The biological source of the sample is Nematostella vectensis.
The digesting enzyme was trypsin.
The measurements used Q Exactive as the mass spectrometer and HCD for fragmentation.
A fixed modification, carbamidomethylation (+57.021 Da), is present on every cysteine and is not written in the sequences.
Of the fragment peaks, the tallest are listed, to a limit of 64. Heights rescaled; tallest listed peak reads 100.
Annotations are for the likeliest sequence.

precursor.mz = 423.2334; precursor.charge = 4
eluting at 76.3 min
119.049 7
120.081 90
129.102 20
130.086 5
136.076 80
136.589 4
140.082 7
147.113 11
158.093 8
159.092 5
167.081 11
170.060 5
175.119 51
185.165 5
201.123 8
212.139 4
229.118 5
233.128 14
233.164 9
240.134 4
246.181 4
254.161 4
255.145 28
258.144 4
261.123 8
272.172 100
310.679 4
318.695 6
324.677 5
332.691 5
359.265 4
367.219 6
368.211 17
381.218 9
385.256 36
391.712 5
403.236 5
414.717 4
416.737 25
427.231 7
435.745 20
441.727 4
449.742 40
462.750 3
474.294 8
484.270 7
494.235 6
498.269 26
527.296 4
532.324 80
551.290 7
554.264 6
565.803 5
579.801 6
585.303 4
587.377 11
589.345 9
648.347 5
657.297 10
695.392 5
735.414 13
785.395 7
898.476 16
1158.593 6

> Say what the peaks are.
120.081 Imm-F, 136.076 Imm-Y, 136.589 y2++, 158.093 y1-NH3, 175.119 y1, 233.128 int. YP-CO, 254.161 y2-H2O, 255.145 y2-NH3, 261.123 int. YP, 272.172 y2, 332.691 b6++, 368.211 b7++, 385.256 y3, 449.742 b8++, 498.269 b9++, 532.324 y4, 551.290 b5, 579.801 b10++, 695.392 y5, 735.414 b7, 898.476 b8, 1158.593 b10

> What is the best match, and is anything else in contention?
1) LKDGHLAYPYFIPR 0.99